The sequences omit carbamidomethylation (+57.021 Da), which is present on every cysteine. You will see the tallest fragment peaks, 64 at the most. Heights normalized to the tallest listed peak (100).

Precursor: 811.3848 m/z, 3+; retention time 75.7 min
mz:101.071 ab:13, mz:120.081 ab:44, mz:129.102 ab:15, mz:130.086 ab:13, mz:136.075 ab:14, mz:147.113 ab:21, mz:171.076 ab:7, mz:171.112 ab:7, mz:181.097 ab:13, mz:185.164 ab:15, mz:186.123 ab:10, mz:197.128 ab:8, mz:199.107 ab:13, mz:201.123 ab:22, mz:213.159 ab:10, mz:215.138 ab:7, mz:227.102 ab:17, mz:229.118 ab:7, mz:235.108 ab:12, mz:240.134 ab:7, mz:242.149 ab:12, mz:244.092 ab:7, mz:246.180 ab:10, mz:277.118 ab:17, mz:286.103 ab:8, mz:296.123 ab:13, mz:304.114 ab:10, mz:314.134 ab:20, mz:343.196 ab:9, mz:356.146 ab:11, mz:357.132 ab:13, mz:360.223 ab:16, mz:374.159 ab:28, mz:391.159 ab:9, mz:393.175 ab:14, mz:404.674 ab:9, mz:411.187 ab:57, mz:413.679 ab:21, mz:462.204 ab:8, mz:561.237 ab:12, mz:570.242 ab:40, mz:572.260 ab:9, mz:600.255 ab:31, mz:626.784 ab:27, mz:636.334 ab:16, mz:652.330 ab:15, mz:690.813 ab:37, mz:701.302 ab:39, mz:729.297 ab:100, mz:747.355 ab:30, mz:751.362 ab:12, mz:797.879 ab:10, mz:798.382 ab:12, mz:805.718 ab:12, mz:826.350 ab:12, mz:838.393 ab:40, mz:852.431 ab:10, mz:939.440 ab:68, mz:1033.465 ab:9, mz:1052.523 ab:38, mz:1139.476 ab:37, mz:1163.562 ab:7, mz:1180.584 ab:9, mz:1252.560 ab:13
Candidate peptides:
1) CGRPEEPPTDLQLTSDFENVK (prob. 0.99)
Mods: only the fixed ones
Explained intensity: 91%
Bond coverage: 15 of 20
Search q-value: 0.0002
Organism: Brugia malayi
Precursor neutral mass: 2431.133 Da
Stretches of unproven order: C1-R3, P4-E5, T9-D10, F17-E18
Fragment ions: 101.07 -> immonium Q | 120.08 -> immonium F | 129.10 -> y1-H2O | 130.09 -> y1-NH3 | 147.11 -> y1 | 171.11 -> int. PT-CO | 181.10 -> int. PT-H2O | 197.13 -> int. LT-H2O | 199.11 -> int. PT | 201.12 -> int. DL-CO | 215.14 -> int. LT | 227.10 -> b4-H2O++ | 229.12 -> int. DL | 242.15 -> int. LQ | 244.09 -> int. EN | 246.18 -> y2 | 277.12 -> int. FE | 286.10 -> int. TSD-H2O | 296.12 -> int. PTD-H2O | 304.11 -> int. TSD | 314.13 -> int. PTD | 343.20 -> y3-NH3 | 356.15 -> b3-H2O | 357.13 -> b3-NH3 | 360.22 -> y3 | 374.16 -> b3 | 391.16 -> int. FEN | 404.67 -> b7-H2O++ | 411.19 -> y7-NH3++ | 413.68 -> b7++ | 462.20 -> b8++ | 561.24 -> b10-H2O++ | 570.24 -> b10++ | 572.26 -> a5 | 600.26 -> b5 | 626.78 -> b11++ | 636.33 -> y5 | 652.33 -> int. PPTDLQ | 690.81 -> b12++ | 701.30 -> a6 | 729.30 -> b6 | 747.36 -> b13++ | 751.36 -> y6 | 797.88 -> b14++ | 798.38 -> b14++ isotope | 826.35 -> b7 | 838.39 -> y7 | 852.43 -> y15++ | 939.44 -> y8 | 1052.52 -> y9 | 1139.48 -> b10 | 1163.56 -> y10-NH3 | 1180.58 -> y10 | 1252.56 -> b11

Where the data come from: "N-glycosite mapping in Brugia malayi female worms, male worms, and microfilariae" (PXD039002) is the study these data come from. Organism of origin: Brugia malayi. Experimental condition: material: microfilariae; time: microfilariae; treatment: PNGase F deglycosylation in 18O water; extract: total tryptic peptides (no enrichment). The sample was digested using trypsin. Mass spectrometer Q Exactive, fragmentation HCD.